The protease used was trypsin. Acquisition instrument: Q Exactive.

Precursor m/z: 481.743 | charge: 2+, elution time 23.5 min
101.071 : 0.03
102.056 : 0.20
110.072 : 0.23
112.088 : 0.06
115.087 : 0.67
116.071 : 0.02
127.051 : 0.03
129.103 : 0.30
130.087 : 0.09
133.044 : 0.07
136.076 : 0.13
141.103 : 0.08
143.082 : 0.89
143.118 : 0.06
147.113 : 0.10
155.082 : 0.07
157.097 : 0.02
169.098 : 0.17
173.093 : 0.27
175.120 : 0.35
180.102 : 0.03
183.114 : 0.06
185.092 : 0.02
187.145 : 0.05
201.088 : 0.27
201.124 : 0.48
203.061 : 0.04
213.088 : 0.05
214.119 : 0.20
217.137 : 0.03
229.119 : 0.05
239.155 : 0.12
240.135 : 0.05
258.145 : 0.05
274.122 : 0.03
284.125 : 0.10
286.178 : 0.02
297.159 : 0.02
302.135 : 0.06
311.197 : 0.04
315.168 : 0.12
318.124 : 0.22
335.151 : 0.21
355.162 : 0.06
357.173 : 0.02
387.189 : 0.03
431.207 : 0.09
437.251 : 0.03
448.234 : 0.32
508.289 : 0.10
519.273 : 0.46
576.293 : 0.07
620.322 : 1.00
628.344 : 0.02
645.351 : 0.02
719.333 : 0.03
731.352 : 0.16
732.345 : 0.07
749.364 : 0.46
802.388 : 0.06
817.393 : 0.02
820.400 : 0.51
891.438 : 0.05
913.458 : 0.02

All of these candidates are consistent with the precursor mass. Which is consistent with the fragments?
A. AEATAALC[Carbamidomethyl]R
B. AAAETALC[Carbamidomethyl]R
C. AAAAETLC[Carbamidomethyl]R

B. b and y ion matches: 6 for A, 10 for B and 8 for C.

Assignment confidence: 99%
Peak identities: y5 (620.322); b2 (143.082); a2 (115.087); y7 (820.400); y4 (519.273); y6 (749.364); y1 (175.120); y3 (448.234); internal AE (201.088); internal TA (173.093); y2-NH3 (318.124); y2 (335.151); b3 (214.119); immonium E (102.056); y6-H2O (731.352); internal AET-H2O (284.125); y3-NH3 (431.207); internal TA-H2O (155.082); immonium C(cam) (133.044); y7-H2O (802.388); immonium R-NH3 (112.088); internal AET (302.135); y8 (891.438); internal LC[Carbamidomethyl] (274.122); internal TAL (286.178)